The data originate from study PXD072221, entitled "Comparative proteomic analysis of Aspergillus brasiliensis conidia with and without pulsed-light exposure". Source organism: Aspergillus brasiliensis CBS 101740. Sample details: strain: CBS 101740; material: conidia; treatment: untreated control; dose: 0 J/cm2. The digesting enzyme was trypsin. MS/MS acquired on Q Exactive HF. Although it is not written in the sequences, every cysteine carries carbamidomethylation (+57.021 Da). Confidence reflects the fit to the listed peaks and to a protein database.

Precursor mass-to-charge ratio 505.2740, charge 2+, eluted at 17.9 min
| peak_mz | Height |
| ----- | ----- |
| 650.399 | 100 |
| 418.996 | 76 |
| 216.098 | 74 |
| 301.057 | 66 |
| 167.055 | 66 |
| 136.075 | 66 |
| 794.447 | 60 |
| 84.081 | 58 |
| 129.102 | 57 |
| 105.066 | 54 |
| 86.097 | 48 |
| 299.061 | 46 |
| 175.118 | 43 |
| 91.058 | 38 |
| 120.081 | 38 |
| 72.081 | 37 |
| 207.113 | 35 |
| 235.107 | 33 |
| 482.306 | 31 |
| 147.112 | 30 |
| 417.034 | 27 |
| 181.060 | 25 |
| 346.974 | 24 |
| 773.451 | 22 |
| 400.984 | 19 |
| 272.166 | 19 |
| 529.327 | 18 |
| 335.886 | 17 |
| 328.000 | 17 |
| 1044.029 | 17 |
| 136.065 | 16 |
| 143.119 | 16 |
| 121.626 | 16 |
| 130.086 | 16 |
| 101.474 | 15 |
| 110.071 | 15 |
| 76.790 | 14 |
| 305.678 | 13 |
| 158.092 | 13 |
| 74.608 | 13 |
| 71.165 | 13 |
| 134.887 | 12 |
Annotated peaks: 175.118 y1 +R, 272.166 y2 +P, 482.306 y4 +PL, 650.399 y6 +PA, 794.447 y8 +GS, 216.098 b2 +SQ, 158.092 y1-17, 86.097 imm. L/I
Rank 1: SQGSPAPLPR 0.99
Modifications: none; Monoisotopic mass: 1008.5352 Da; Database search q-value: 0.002; Neutral mass: 1008.533 Da; Residues whose order the peaks leave open: S1-Q2, G3-S4, P5-A6, P7-L8